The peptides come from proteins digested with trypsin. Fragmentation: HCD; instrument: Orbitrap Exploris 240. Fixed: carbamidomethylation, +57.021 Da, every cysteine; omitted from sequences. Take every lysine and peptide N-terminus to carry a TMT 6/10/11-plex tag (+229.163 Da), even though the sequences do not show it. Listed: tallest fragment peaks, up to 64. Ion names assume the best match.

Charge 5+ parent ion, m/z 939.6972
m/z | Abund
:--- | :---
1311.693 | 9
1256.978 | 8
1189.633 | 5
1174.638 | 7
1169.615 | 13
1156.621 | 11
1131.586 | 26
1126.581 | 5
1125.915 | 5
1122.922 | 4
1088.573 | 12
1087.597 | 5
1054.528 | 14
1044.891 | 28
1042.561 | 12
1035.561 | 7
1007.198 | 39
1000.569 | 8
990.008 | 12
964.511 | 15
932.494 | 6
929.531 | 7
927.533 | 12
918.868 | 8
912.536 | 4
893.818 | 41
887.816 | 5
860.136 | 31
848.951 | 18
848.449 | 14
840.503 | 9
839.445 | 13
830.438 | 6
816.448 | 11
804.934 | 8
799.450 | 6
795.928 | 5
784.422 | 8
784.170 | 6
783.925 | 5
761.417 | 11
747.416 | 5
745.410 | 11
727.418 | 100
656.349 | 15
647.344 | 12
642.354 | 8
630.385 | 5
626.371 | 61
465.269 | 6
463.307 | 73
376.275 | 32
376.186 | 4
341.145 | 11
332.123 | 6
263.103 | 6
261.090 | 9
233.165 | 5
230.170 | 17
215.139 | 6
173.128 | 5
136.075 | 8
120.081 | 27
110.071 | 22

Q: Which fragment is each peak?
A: 110.071 is Imm-H | 120.081 is Imm-F | 136.075 is Imm-Y | 215.139 is int IT | 230.170 is whole tag | 261.090 is int ME | 263.103 is int FD | 341.145 is int PDQ | 376.186 is int LFD | 376.275 is y1 | 463.307 is y2 | 626.371 is y3 | 630.385 is b4 | 647.344 is b11-H2O²⁺ | 656.349 is b11²⁺ | 727.418 is y4 | 745.410 is b5 | 761.417 is b13²⁺ | 795.928 is b14-H2O²⁺ | 804.934 is b14²⁺ | 816.448 is b6 | 839.445 is b15-H2O²⁺ | 840.503 is y5 | 848.449 is b15²⁺ | 848.951 is b15²⁺+i | 860.136 is b21³⁺ | 893.818 is b22³⁺ | 927.533 is y6 | 929.531 is b7 | 932.494 is b17²⁺ | 964.511 is b24³⁺ | 990.008 is b18²⁺ | 1000.569 is b8 | 1007.198 is b25³⁺ | 1042.561 is y7 | 1044.891 is b26³⁺ | 1054.528 is b19²⁺ | 1087.597 is b9 | 1088.573 is b27³⁺ | 1131.586 is b28³⁺ | 1156.621 is b10-H2O | 1174.638 is b10 | 1189.633 is y8 | 1311.693 is b11

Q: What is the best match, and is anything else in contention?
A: VMAVDALASSHPLSSPADEIKTPDQIMELFDSITYSK (99%)

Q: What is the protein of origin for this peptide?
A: Aminopeptidase N (Anpep, P97449), residues 442 to 478.